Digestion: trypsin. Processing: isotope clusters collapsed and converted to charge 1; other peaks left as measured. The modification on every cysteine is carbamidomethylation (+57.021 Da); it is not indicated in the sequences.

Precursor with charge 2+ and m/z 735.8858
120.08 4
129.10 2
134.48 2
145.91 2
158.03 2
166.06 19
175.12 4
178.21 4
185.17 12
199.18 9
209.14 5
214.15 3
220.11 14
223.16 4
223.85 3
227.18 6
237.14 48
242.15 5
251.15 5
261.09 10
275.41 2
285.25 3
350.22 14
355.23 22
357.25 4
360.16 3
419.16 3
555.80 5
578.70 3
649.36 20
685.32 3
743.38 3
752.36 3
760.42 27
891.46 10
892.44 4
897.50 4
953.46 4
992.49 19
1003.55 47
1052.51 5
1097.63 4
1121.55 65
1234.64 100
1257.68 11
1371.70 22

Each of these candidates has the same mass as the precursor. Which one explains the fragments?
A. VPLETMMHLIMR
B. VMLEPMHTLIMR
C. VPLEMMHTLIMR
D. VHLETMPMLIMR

Candidate D, VHLETMPMLIMR. For the b and y ions, the match counts are 3 for A, 3 for B, 3 for C and 8 for D.

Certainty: near certain, 99%
Peak assignments: 175.12 is y1+, 760.42 is y6+, 891.46 is y7+, 1121.55 is y9+, 1234.64 is y10+, 1371.70 is y11+, 237.14 is b2+, 350.22 is b3+, 209.14 is a2+, 199.18 is internal LI-CO, 223.16 is internal HL-CO, 227.18 is internal LI, 251.15 is internal HL